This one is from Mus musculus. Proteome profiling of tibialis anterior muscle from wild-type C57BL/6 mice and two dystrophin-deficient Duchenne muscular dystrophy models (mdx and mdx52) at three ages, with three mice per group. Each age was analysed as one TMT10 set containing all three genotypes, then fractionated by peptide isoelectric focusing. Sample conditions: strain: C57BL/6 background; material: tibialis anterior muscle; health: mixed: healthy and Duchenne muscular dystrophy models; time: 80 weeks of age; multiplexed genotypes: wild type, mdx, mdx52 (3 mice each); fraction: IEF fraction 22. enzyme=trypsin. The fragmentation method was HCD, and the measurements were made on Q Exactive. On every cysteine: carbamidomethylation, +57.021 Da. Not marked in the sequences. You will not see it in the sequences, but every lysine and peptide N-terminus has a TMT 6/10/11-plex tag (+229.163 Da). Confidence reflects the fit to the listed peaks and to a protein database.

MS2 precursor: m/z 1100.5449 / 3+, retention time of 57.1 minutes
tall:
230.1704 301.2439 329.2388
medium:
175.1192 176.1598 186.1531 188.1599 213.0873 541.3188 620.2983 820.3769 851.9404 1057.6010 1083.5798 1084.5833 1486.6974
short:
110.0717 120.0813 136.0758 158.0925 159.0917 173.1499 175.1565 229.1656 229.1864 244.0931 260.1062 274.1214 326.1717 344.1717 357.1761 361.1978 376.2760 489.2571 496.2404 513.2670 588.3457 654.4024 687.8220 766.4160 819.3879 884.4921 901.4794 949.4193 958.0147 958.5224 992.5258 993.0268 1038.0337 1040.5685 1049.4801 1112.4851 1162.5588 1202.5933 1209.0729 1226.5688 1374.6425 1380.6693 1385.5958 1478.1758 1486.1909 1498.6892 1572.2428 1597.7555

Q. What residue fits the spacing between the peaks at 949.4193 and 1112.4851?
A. It works out to 163.0658, which fits tyrosine (Y) (residue mass 163.0633).

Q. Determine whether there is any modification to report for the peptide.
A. No, none to report.

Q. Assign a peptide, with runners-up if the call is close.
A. VPDITECKEGDVLCIYEAEMQWR
Confidence in the match: 99%

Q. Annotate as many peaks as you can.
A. 175.12 y_1; 361.20 y_2; 489.26 y_3; 620.30 y_4; 820.38 y_6; 949.42 y_7; 1112.49 y_8; 1385.60 y_10; 1498.69 y_11; 1597.76 y_12; 1486.19 y_22^2; 329.24 b_1; 541.32 b_3; 654.40 b_4; 884.49 b_6; 851.94 b_11^2; 901.48 b_12^2; 958.01 b_13^2; 1038.03 b_14^2; 158.09 y_1-17; 344.17 y_2-17; 301.24 a_1; 213.09 int(PD); 260.11 int(MQ); 274.12 int(LC); 326.17 int(PDI); 136.08 immonium Y; 159.09 immonium W; 230.17 cleaved tag; 958.52 b_13^2 isotope; 1486.70 y_22^2 isotope

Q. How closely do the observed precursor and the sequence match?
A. Referenced to the computed m/z of 1100.5432, the error is +1.5 ppm.

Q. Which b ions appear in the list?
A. b1, b3, b4, b6, b11, b12, b13 and b14.